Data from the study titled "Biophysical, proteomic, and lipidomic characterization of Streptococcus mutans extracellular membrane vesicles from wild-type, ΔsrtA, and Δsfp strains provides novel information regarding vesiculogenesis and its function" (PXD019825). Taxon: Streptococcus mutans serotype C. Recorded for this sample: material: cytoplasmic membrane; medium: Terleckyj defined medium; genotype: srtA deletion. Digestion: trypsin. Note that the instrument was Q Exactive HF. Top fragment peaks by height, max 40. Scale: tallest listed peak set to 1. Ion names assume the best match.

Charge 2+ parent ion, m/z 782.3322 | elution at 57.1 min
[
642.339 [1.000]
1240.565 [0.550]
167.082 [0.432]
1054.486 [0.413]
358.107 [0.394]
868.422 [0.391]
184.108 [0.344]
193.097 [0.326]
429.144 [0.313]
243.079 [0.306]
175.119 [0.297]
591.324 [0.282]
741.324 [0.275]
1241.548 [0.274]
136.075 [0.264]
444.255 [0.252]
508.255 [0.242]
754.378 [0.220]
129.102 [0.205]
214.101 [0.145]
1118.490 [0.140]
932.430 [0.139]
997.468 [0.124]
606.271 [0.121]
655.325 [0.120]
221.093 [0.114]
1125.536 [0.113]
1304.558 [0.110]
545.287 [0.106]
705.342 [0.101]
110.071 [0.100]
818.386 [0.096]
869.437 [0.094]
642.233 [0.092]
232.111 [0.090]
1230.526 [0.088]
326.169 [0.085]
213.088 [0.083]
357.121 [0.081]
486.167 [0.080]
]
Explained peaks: 175.119 (y1) | 508.255 (y4) | 655.325 (y5) | 818.386 (y6) | 932.430 (y7) | 1118.490 (y9) | 1304.558 (y11) | 444.255 (y4-CH4SO) | 591.324 (y5-CH4SO) | 997.468 (y8-CH4SO) | 1125.536 (y10-CH4SO) | 1240.565 (y11-CH4SO) | 243.079 (b2-NH3) | 357.121 (b3-H2O) | 358.107 (b3-NH3) | 429.144 (b4-NH3) | 486.167 (b5-NH3) | 232.111 (a2) | 136.075 (imm Y)
Top candidate: QMDAGENYFSVM(+15.99)R, confident
Modified residues: oxidation on M12 | Share of listed intensity explained: 44% | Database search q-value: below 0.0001 | Taxon: Streptococcus mutans